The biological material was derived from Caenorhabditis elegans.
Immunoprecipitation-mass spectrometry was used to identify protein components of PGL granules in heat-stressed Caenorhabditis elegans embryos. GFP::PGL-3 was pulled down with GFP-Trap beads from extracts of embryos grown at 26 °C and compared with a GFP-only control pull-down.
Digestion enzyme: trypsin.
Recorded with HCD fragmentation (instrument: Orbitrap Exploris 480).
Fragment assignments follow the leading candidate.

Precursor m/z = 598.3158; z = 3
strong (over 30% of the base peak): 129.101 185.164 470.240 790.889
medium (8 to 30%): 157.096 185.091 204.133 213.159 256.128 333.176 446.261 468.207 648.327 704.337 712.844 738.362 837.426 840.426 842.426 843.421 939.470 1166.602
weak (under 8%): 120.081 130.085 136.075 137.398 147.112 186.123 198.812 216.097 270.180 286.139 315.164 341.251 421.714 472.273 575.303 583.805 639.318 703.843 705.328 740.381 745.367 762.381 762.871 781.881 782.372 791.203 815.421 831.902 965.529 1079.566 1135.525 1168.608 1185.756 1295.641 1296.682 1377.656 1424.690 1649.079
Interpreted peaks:
147.112	y1
204.133	y2
333.176	y3
446.261	y4
575.303	y5
738.362	y6
837.426	y7
965.529	y8
1079.566	y9
1166.602	y10
583.805	y10²⁺
1295.641	y11
648.327	y11²⁺
1424.690	y12
712.844	y12²⁺
762.381	y13²⁺
790.889	y14²⁺
840.426	y15²⁺
213.159	b2
270.180	b3
129.101	y1-H2O
130.085	y1-NH3
186.123	y2-H2O
315.164	y3-H2O
639.318	y11-H2O²⁺
703.843	y12-H2O²⁺
704.337	y12-NH3²⁺
781.881	y14-H2O²⁺
782.372	y14-NH3²⁺
831.902	y15-NH3²⁺
939.470	b9-NH3
470.240	b9-NH3²⁺
185.164	a2
157.096	int. VG
286.139	int. GVE
136.075	imm. Y
Shortlist:
* IVGVEESNKVYELEGK (firm)
Modified residues: none
Monoisotopic mass: 1791.9254 Da
Error: +0.1 ppm
Share of listed intensity explained: 80%
Backbone bonds with an ion: 15 of 15
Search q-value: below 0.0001
From protein: RNA polymerase-associated protein RTF1 homolog (rtfo-1, G5EBY0)
Observed mass: 1791.926 Da
Residues the ladder does not order: none